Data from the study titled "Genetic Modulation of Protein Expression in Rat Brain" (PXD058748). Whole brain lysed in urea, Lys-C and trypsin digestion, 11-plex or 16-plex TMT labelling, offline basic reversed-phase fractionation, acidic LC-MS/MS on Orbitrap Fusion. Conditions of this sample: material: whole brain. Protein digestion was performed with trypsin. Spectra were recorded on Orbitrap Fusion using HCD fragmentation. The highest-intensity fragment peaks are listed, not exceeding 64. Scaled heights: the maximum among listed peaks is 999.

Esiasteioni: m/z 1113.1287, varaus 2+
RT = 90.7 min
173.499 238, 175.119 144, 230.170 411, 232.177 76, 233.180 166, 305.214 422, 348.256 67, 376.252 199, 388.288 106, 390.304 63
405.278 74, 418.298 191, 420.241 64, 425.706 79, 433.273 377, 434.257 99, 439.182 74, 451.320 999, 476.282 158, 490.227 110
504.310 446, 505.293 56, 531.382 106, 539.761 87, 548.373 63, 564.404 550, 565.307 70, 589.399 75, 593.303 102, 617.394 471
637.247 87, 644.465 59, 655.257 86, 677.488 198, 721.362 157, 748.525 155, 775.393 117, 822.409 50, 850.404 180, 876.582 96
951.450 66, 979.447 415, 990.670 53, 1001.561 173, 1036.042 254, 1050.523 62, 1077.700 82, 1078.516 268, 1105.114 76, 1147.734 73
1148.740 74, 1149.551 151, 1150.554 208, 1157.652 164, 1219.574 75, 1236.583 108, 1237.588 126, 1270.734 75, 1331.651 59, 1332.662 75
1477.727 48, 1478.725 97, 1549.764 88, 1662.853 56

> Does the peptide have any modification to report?
Yes. Modification(s): a TMTpro tag on the N-terminus, carbamidomethylation on C2 and a TMTpro tag on K14.

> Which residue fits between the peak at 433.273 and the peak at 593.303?
With a residue mass of 160.031, cysteine (C) with carbamidomethylation matches the gap of 160.030.

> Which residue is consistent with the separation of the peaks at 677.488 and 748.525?
They sit 71.037 apart, and that matches alanine (A) (residue mass 71.037).

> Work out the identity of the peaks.
451.320 y1+, 564.404 y2+, 677.488 y3+, 748.525 y4+, 876.582 y5+, 1147.734 y8+, 433.273 b1+, 593.303 b2+, 721.362 b3+, 850.404 b4+, 979.447 b5+, 1078.516 b6+, 1149.551 b7+, 1236.583 b8+, 1477.727 b10+, 1331.651 b9-H2O+, 405.278 a1+, 565.307 a2+, 822.409 a4+, 951.450 a5+, 1050.523 a6+, 305.214 cleaved tag, 1148.740 y8+ isotope, 1150.554 b7+ isotope, 1237.588 b8+ isotope, 1332.662 b9-H2O+ isotope

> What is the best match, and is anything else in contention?
[TMTpro]-QC[Carbamidomethyl]QEEVASLQAILK[TMTpro] [high, 99%]

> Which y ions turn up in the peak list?
y1, y2, y3, y4, y5 and y8.

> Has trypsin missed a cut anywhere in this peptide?
None present.

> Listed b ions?
b1, b2, b3, b4, b5, b6, b7, b8 and b10.

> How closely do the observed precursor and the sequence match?
The theoretical m/z is 1113.1264, which gives an error of +2.1 ppm.